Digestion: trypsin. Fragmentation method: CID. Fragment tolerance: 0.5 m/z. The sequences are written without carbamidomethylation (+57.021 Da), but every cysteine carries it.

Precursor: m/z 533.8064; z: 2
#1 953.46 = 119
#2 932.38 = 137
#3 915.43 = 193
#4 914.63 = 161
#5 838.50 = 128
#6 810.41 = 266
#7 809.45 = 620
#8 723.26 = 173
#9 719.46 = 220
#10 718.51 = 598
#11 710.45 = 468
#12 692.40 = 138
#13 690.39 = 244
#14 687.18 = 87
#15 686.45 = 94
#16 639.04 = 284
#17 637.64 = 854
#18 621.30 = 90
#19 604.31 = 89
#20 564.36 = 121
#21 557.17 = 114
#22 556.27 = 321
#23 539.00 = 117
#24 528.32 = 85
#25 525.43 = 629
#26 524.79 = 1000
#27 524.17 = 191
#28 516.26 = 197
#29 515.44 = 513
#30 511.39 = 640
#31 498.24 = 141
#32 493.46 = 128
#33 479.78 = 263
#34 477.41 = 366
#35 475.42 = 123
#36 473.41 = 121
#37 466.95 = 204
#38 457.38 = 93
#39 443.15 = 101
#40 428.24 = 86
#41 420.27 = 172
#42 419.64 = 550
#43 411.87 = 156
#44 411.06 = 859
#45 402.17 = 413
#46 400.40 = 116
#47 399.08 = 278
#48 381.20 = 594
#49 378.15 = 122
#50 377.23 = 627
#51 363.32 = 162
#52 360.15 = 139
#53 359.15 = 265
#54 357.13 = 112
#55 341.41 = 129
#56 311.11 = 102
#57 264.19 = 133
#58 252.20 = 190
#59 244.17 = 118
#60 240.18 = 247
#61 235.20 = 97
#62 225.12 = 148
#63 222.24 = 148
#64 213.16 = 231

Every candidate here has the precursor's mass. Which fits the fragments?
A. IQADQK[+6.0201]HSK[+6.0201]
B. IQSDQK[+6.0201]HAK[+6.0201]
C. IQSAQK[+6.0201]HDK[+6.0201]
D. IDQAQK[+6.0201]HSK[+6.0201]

(D)
Matching b and y ions: 12 for A, 4 for B, 7 for C and 15 for D.

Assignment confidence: secure
Annotation: 240.18 = y2+ | 357.13 = b3+ | 377.23 = y3+ | 378.15 = y3+ M+1 | 419.64 = y7++ | 428.24 = b4+ | 477.41 = y8++ | 511.39 = y4+ | 524.79 = prec-H2O++ | 556.27 = b5+ | 557.17 = b5+ M+1 | 690.39 = b6+ | 692.40 = y6-H2O+ | 710.45 = y6+ | 809.45 = b7-H2O+ | 838.50 = y7+ | 914.63 = b8+ | 953.46 = y8+